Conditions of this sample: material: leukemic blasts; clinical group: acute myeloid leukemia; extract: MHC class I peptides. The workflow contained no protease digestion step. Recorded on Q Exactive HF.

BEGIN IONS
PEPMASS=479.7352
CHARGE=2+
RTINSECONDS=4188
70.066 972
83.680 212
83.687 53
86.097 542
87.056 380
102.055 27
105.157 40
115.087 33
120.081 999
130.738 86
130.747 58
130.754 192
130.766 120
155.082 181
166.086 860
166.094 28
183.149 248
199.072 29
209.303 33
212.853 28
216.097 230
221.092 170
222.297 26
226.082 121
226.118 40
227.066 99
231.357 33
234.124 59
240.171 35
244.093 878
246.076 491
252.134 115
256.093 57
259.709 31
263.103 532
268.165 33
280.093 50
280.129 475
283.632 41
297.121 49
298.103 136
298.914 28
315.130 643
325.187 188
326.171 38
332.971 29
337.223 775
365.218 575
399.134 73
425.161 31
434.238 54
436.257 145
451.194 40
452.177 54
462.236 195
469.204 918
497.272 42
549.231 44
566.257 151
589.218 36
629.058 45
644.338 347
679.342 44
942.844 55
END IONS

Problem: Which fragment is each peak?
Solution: 70.066 (imm(P)), 86.097 (imm(L/I)), 87.056 (a1), 102.055 (imm(E)), 120.081 (imm(F)), 155.082 (internal PG), 166.086 (y1), 216.097 (a2), 226.082 (b2-H2O), 226.118 (internal APG), 227.066 (b2-NH3), 244.093 (b2), 252.134 (internal PGP), 263.103 (y2-NH3), 268.165 (internal GPI), 280.129 (y2), 297.121 (b3-H2O), 298.103 (b3-NH3), 315.130 (b3), 325.187 (internal PIN), 365.218 (internal PGPI), 451.194 (b5-H2O), 452.177 (b5-NH3), 469.204 (b5), 549.231 (b6-NH3), 566.257 (b6), 644.338 (y6), 679.342 (b7)

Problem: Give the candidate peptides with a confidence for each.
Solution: NEAPGPINF
Certainty: 99%
Other candidates: nothing close

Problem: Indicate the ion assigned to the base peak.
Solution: m/z 120.081 corresponds to imm(F), i.e. the immonium ion of phenylalanine.

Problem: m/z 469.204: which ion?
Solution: You are looking at b5 at m/z 469.204, which corresponds to the first 5 residues (NEAPG), charge 1+.

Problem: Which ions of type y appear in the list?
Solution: y1, y2 and y6.

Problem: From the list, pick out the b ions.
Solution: b2, b3, b5, b6 and b7.